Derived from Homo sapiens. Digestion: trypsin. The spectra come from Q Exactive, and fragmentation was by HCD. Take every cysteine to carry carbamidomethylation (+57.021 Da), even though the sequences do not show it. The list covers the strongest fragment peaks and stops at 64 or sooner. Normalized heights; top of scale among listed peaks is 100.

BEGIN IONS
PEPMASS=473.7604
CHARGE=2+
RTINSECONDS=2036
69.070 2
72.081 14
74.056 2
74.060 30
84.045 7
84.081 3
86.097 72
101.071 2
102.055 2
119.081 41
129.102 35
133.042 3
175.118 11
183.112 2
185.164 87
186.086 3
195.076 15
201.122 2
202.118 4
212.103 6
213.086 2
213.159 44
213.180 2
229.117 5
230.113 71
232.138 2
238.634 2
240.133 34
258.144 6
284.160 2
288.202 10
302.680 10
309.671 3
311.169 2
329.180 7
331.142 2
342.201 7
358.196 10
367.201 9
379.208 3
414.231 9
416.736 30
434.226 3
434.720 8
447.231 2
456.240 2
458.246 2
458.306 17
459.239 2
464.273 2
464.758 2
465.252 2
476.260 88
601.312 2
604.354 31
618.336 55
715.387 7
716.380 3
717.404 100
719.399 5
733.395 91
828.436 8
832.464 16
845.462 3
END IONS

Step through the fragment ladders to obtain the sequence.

Precursor: m/z 473.7604; charge: 2+; neutral mass: 945.506 Da.

From the C-terminus, the y series, with water plus one proton (19.018) as its origin:
y1 175.118: +156.100 = R
y2 288.202: +113.084 = L/I
y4 458.306: +170.104 = perhaps A + V, or G + L/I (order unknown)
y5 618.336: +160.030 = C(+57.02)
y6 717.404: +99.068 = V
y7 845.462: +128.058 = Q
From: last y ion; to: whole peptide (MH+); difference: 101.05 = T

From a start of one proton (1.007), the b ions read from the N-terminal end:
b2 230.113: +229.106 = perhaps Q + T (order unknown)
b3 329.180: +99.067 = V

Combined: TQVC<gap 170.104>LR. These steps give only the mass of each gap. Each L may be isoleucine.

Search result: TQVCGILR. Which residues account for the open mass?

170.104: GI, 170.106 by calculation
Its calculated mass is 945.507 Da, and the precursor gives 945.506.

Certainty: almost certain
Ion assignments:
72.081 immonium V
74.060 a1+
84.045 immonium Q-NH3
86.097 immonium L/I
101.071 immonium Q
133.042 immonium C(cam)
175.118 y1+
202.118 a2+
212.103 b2-H2O+
213.086 b2-NH3+
230.113 b2+
288.202 y2+
309.671 y5++
311.169 b3-H2O+
329.180 b3+
331.142 internal CGI
458.306 y4+
464.758 p-H2O++
601.312 y5-NH3+
618.336 y5+
717.404 y6+
828.436 y7-NH3+
845.462 y7+